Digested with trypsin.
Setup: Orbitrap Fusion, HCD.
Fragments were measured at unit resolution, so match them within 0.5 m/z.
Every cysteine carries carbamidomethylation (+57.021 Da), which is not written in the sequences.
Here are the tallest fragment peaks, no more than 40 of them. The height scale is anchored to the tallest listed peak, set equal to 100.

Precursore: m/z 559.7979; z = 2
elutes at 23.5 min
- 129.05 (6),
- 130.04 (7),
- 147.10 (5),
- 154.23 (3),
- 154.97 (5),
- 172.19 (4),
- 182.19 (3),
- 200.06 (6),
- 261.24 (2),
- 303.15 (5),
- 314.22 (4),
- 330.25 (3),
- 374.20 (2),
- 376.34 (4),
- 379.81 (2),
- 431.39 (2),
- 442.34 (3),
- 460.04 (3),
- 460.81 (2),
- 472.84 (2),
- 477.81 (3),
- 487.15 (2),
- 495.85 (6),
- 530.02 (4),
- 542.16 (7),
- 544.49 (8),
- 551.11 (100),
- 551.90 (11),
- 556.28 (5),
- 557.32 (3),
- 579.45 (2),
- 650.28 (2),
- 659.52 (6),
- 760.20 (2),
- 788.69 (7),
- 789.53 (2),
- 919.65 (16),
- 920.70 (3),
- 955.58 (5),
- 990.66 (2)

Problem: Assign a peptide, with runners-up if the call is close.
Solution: {"QAMEDLKGVK": "99%"}

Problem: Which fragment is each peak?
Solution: 129.05 y1-H2O | 130.04 y1-NH3 | 147.10 y1 | 172.19 a2 | 182.19 b2-H2O | 200.06 b2 | 314.22 b3-NH3 | 330.25 y6++ | 431.39 y4 | 442.34 b4-H2O | 495.85 y9++ | 544.49 y5 | 551.11 precursor-H2O++ | 659.52 y6 | 919.65 y8 | 920.70 y8 isotope | 955.58 b9-NH3 | 990.66 y9

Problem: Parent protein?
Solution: 3-oxoacyl-[acyl-carrier-protein] synthase 1 (BK022_06490, A0A1S1P8F4), residues 281 to 290; the same sequence is also encoded elsewhere (other genes: 1).

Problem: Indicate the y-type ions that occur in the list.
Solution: y1, y4, y5, y6, y8 and y9.